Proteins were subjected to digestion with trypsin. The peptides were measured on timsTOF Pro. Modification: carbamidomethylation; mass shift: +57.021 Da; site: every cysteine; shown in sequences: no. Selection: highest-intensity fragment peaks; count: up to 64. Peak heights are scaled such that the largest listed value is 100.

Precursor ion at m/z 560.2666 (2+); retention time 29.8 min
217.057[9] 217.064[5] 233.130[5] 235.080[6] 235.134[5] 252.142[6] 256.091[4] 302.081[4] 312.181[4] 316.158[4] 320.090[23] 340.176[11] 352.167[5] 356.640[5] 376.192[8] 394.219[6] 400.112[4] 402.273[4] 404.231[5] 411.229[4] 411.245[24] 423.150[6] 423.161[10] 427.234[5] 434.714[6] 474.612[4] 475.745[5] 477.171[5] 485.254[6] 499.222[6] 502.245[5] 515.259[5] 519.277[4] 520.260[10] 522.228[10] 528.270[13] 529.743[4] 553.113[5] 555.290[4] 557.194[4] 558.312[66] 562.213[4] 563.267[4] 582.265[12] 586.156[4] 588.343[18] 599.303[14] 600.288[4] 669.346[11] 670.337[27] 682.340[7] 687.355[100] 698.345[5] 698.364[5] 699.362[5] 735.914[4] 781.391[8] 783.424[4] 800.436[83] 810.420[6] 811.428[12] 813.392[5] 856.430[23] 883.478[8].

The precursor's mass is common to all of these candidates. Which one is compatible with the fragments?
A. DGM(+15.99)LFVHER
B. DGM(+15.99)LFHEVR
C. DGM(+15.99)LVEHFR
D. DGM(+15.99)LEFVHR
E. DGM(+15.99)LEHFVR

Choose D, DGM(+15.99)LEFVHR. The number of matched b and y ions is 3 for A, 3 for B, 3 for C, 7 for D and 5 for E.

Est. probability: 0.99
Fragment matches:
- b3-64, 256.09
- b3-18, 302.08
- y2, 312.18
- b3, 320.09
- y3-17, 394.22
- y3, 411.25
- y4, 558.31
- b5, 562.21
- y5-18, 669.35
- y5, 687.36
- y6, 800.44
- y7-64, 883.48